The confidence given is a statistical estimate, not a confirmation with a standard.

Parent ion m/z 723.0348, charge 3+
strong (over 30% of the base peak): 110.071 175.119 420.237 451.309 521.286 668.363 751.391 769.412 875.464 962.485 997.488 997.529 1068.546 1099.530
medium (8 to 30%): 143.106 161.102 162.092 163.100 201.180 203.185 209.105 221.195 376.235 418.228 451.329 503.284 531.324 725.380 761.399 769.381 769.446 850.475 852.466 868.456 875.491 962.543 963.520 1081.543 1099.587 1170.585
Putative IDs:
  [iTRAQ8plex]-DTFTVEAHSNETIGSVR (99%)
Mods: an iTRAQ 8-plex tag on the N-terminus
Chemical formula: C85[13C]7H147N26[15N]O33
Share of listed intensity explained: 61%
Bond coverage: 11 of 16
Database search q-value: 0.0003
From protein: ubiquitinyl hydrolase 1 (USP24, A0ABI7ZRG4)
Residues: 970-986
Taxon: Felis catus
Measured neutral mass: 2166.083 Da
Annotation: 175.119 [y1], 531.324 [y5], 875.464 [y8], 962.485 [y9], 1099.530 [y10], 1170.585 [y11], 420.237 [b1], 521.286 [b2], 668.363 [b3], 769.412 [b4], 868.456 [b5], 997.529 [b6], 1068.546 [b7], 1081.543 [y10-H2O], 503.284 [b2-H2O], 751.391 [b4-H2O], 850.475 [b5-H2O], 209.105 [internal AH], 110.071 [imm(H)]

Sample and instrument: The specimen is from Felis catus. Sample details: time: 7 days post-infection. The digest was prepared with trypsin. The spectra were recorded on TripleTOF 5600.